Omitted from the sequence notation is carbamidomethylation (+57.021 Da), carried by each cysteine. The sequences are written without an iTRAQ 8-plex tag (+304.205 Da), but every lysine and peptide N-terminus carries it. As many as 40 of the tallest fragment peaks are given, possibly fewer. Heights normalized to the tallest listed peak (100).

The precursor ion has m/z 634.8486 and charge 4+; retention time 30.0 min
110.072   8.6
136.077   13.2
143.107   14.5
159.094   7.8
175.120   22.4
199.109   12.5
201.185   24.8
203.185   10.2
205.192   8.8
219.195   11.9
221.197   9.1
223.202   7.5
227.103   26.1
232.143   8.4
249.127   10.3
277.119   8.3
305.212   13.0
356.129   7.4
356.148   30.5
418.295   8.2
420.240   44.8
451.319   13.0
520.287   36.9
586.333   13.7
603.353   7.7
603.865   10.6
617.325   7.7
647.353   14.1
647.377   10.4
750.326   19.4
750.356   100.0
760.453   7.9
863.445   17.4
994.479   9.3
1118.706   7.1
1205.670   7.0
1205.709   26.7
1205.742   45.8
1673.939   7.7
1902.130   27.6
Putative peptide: DTNDLPEELPGVKPFTR
Est. probability: 0.90
Mods: only the fixed ones
Monoisotopic mass: 2535.3794 Da
Share of listed intensity explained: 52%
Cleavages seen: 6 of 16
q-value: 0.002
Protein's organism: Felis catus
Order not shown by the fragments: T2-D4, P6-L9, P10-K13, P14-T16
Fragment matches: y1 175.120 | PE-CO internal 199.109 | PE internal 227.103 | cleaved tag 305.212 | PEE internal 356.148 | b1 420.240 | y4 520.287 | b3-H2O 617.325 | b4 750.356 | b5 863.445 | y8 1205.742 | y12 1673.939

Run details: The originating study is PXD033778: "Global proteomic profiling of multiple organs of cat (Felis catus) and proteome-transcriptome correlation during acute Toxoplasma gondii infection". Origin (species): Felis catus. The sample: time: 7 days post-infection. Digest: trypsin. The experiment used TripleTOF 5600 as its mass spectrometer.